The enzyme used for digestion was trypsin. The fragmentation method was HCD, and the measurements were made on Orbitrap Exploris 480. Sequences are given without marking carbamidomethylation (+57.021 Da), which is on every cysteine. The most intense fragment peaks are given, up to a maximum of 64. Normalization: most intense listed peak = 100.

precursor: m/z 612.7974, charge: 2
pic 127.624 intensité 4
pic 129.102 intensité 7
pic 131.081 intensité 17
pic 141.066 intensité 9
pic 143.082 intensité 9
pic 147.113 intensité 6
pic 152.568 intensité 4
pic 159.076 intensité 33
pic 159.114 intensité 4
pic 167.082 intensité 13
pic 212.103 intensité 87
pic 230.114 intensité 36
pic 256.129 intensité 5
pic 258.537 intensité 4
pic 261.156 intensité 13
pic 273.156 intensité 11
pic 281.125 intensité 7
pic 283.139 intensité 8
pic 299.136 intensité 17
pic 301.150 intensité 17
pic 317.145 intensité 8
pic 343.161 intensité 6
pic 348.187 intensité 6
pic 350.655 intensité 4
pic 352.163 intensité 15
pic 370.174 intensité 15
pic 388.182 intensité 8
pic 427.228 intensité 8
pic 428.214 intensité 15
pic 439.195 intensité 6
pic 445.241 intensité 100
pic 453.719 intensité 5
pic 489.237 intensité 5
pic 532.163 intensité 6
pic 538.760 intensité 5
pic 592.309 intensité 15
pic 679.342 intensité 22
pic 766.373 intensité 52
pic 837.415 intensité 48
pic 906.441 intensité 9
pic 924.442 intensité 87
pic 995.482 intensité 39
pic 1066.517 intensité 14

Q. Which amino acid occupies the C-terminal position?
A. Lysine, written K.

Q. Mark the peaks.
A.
  129.102 y1-H2O
  131.081 a2
  141.066 b2-H2O
  143.082 AA internal
  147.113 y1
  159.076 b2
  212.103 b3-H2O
  230.114 b3
  261.156 y2
  273.156 a4
  281.125 PSN-H2O internal
  283.139 b4-H2O
  299.136 PSN internal
  301.150 b4
  317.145 SAAS internal
  348.187 y3
  370.174 b5-H2O
  388.182 b5
  427.228 y4-H2O
  428.214 y4-NH3
  445.241 y4
  453.719 y9-H2O++
  489.237 y10-H2O++
  592.309 y5
  679.342 y6
  766.373 y7
  837.415 y8
  924.442 y9
  995.482 y10
  1066.517 y11

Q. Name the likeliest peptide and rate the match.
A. ASAASASSFPSNK [0.99]

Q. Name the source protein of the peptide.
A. Protein quiver (RvY_17106-1, A0A1D1W725, Ramazzottius varieornatus), residues 172 to 184.